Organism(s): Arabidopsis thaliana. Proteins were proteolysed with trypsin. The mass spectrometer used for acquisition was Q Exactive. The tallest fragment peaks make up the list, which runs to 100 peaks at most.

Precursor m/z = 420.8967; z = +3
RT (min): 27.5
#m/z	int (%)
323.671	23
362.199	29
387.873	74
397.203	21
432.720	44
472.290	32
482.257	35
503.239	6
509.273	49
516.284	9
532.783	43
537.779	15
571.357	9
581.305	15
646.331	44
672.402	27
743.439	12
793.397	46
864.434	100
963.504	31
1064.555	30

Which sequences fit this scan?
VPTVAFHFTGGK
Certainty: 0.99

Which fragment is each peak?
{"362.199": "y4", "509.273": "y5", "646.331": "y6", "323.671": "y6(2+)", "793.397": "y7", "397.203": "y7(2+)", "864.434": "y8", "432.720": "y8(2+)", "963.504": "y9", "482.257": "y9(2+)", "1064.555": "y10", "532.783": "y10(2+)", "581.305": "y11(2+)", "387.873": "y11(3+)", "503.239": "int AFHF", "516.284": "int PTVAF"}